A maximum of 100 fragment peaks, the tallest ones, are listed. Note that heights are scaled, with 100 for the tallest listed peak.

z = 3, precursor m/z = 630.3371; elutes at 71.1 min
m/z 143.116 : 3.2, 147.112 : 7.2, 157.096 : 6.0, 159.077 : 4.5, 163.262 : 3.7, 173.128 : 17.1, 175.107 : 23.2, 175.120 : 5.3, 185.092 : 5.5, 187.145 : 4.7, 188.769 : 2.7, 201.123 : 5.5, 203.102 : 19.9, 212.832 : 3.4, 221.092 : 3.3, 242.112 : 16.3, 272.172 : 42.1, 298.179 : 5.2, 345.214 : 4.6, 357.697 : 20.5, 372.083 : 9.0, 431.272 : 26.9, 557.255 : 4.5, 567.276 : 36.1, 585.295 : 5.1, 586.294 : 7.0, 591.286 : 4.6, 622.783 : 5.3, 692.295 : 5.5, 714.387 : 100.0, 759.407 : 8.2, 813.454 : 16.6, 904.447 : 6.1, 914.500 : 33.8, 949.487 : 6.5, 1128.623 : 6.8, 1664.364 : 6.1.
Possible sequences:
1. TTGLSAETTITVPADQRK [strong]
Mods: none
Error: -0.4 ppm
Intensity explained: 62%
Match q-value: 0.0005
Protein match: Protein kinase domain-containing protein (B9G79_03640, A0A1Z3N5I6)
Protein's organism: Bdellovibrio bacteriovorus
Measured neutral mass: 1887.989 Da
Residues the ladder does not order: G3-T8, T9-I10, P13-D15, Q16-R17
Labelled peaks:
147.112,y1
159.077,int. TG
173.128,int. LS-CO
175.107,a2
185.092,b2-H2O
201.123,int. LS
203.102,b2
242.112,b3-H2O
357.697,y6++
431.272,y3
714.387,y6
813.454,y7
914.500,y8
1128.623,y10

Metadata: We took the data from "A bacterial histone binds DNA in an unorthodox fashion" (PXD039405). Experimental condition: organism: Bdellovibrio bacteriovorus; material: cells; extract: whole cell extract; method: Q Exactive, HCD, 120 min gradient. The protein sample was treated with trypsin for digestion. Frag. method: HCD.